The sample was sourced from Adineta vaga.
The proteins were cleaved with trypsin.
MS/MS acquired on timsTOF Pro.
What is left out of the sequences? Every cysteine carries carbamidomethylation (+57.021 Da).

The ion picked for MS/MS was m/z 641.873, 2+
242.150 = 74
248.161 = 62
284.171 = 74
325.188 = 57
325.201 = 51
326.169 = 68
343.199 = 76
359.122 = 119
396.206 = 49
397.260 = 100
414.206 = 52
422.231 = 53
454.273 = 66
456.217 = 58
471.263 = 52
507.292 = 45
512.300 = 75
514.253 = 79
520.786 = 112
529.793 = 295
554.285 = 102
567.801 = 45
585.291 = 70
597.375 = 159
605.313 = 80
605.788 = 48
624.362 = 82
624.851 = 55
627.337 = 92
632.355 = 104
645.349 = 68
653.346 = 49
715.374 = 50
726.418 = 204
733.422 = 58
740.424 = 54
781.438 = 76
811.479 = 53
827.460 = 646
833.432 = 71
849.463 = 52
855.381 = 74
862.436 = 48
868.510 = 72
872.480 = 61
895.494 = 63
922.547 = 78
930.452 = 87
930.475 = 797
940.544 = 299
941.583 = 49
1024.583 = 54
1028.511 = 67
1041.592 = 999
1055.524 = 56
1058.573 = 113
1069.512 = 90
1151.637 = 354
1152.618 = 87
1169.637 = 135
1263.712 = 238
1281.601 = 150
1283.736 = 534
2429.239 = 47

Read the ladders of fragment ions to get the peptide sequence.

Taking the precursor at m/z 641.873 with its charge of 2+, we get a neutral mass of 1281.731 Da.

y series, C-terminal residue first, counted from water plus a proton (19.018):
y2 284.171: +265.153 = a gap that fits H + K (order open)
y3 397.260: +113.089 = L/I
y5 597.375: +200.115 = a gap that fits L/I + S, or T + V (order open)
y6 726.418: +129.043 = E
y7 827.460: +101.042 = T
y8 940.544: +113.084 = L/I
y9 1041.592: +101.048 = T
y10 1169.637: +128.045 = Q
From the last y ion to the whole peptide (MH+): 113.10 = L/I

Here is the b series, read from the N-terminus and starting from a proton (1.007):
b2 242.150: +241.143 = a gap that fits L/I + Q (order open)
b3 343.199: +101.049 = T

The steps fix LQTLTE[200.115]L[265.153], where a mass stands for residues that they leave open. Leu and Ile weigh the same, so both are written L.

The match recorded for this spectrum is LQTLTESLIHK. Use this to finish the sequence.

200.115 = SL (calculated 200.116)
265.153 = HK (calculated 265.154)
Its calculated mass is 1281.729 Da, and the precursor gives 1281.731.

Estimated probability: 99%
What each peak is:
  1041.592 y9
  827.460 y7
  1151.637 y10-H2O
  940.544 y8
  726.418 y6
  597.375 y5
  1169.637 y10
  397.260 y3
  1152.618 y10-NH3
  922.547 y8-H2O
  343.199 b3
  512.300 y9-H2O++
  242.150 b2
  284.171 y2
  326.169 b3-NH3
  325.188 b3-H2O
  1024.583 y9-NH3